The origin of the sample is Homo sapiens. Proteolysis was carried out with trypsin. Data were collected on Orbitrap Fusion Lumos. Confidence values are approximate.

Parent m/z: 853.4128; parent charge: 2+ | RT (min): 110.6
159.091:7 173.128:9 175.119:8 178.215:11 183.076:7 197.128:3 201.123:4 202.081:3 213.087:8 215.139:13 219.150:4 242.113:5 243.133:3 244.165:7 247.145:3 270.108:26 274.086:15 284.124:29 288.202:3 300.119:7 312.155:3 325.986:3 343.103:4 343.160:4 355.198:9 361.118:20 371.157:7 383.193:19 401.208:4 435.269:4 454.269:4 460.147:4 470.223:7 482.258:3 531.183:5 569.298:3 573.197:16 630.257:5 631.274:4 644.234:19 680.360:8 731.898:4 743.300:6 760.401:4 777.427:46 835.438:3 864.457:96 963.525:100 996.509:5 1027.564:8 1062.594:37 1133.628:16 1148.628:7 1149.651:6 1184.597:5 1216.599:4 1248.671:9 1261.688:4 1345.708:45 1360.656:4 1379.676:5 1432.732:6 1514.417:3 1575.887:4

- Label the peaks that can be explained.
  y1 +R (175.119), y2 +L (288.202), y3 +F (435.269), y7 (777.427), y8 +S (864.457), y9 +V (963.525), y10 +V (1062.594), y11 +A (1133.628), y12 +D (1248.671), y13 +P (1345.708), y14 +S (1432.732), b2 +[Acetyl]-AC[Carbamidomethyl] (274.086), b3 +S (361.118), b5 +PD (573.197), b6 +A (644.234), b7 +V (743.300), y7-NH3 (760.401), b3-H2O (343.103), int PD (213.087), int PDA (284.124), int SPD (300.119), int PSSA (343.160), int SPDA (371.157), int PDAV (383.193), int C[Carbamidomethyl]SPD (460.147), int PDAVV (482.258)

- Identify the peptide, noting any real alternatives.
  - [Acetyl]-AC[Carbamidomethyl]SPDAVVSPSSAFLR, 99%